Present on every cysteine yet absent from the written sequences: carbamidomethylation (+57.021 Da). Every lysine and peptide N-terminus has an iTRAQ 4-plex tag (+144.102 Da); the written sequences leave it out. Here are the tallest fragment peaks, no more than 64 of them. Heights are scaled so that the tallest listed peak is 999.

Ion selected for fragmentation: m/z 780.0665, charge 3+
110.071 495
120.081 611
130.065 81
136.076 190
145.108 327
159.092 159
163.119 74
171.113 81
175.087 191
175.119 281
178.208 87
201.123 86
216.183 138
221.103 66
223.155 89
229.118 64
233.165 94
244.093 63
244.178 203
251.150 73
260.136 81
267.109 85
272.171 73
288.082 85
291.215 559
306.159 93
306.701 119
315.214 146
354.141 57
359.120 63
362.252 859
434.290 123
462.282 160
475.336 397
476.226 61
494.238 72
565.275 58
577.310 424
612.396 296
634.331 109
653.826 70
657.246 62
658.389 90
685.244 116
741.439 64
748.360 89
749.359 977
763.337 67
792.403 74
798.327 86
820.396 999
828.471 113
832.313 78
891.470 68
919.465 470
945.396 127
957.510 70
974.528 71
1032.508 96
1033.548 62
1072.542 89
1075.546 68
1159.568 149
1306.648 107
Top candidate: VAFDGDAVLFSDESEHIAK, probability 0.99
Mods: only the fixed ones
Elemental formula: C99[13C]6H160N24[15N]2O34
Monoisotopic mass: 2337.1732 Da
Mass error: +1.9 ppm
Share of listed intensity explained: 76%
Bonds covered: 18 of 18
From protein: Cytosolic 5'-nucleotidase 1B (Nt5c1b, Q91YE9)
Position in protein: 425-443
Protein's organism: Mus musculus
Measured neutral mass: 2337.178 Da
Stretches of unproven order: none
Assigned peaks:
Imm-H: 110.071
Imm-F: 120.081
intact tag: 145.108
int(AV): 171.113
a1: 216.183
int(HI-CO): 223.155
int(GDA): 244.093
b1: 244.178
int(HI): 251.150
int(EH): 267.109
int(DGD): 288.082
y1: 291.215
y4++: 306.701
b2: 315.214
int(SEH): 354.141
int(DGDA): 359.120
y2: 362.252
a3: 434.290
b3: 462.282
y3: 475.336
b4: 577.310
y4: 612.396
b5: 634.331
y10++: 653.826
y5: 741.439
b6: 749.359
a7: 792.403
b7: 820.396
y6: 828.471
a8: 891.470
b8: 919.465
y7: 957.510
y8: 1072.542
y9: 1159.568
y10: 1306.648

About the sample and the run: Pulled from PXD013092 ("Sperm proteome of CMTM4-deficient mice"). The sample was sourced from Mus musculus. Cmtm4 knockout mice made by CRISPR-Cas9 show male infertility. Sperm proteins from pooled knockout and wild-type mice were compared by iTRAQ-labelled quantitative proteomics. Experimental condition: material: sperm; itraq mix: Cmtm4 knockout and wild type. Enzyme: trypsin. Instrument for these spectra: Q Exactive.